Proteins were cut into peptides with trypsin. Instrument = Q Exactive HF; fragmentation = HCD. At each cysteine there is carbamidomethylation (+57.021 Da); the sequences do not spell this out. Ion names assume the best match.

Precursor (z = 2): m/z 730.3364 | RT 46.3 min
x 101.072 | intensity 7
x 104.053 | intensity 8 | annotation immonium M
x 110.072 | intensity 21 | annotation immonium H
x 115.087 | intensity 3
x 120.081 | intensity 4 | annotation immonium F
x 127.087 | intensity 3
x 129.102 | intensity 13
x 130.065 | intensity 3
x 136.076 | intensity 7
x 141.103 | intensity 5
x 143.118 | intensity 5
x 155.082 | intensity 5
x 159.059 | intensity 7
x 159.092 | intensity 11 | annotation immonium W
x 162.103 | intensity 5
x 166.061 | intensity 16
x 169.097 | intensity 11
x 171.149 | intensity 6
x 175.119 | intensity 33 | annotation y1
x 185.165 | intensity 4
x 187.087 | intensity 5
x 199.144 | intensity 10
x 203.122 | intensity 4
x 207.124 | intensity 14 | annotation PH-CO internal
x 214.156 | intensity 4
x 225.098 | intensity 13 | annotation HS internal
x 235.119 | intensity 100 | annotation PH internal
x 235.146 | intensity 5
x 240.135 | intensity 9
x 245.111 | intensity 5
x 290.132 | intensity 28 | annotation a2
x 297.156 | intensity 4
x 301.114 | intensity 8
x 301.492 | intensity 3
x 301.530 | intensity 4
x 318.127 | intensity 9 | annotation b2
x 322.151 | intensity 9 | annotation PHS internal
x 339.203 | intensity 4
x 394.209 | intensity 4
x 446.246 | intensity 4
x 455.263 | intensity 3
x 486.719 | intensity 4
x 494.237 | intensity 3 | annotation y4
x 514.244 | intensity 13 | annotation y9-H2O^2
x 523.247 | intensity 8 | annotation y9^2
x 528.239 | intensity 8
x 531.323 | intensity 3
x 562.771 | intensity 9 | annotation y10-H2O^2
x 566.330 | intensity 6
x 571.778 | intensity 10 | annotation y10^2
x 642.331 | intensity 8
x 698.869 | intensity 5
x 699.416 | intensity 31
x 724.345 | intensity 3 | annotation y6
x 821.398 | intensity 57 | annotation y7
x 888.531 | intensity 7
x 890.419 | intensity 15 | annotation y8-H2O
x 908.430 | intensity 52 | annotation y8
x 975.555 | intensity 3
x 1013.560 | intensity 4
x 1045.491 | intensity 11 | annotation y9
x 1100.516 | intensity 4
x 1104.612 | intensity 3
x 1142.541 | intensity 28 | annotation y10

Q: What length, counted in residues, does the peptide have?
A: It contains 12 residues.

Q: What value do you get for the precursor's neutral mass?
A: From (m/z − 1.00728) × 2 we get 1458.658 Da.

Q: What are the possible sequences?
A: MWPHSPMVGFDR (firm)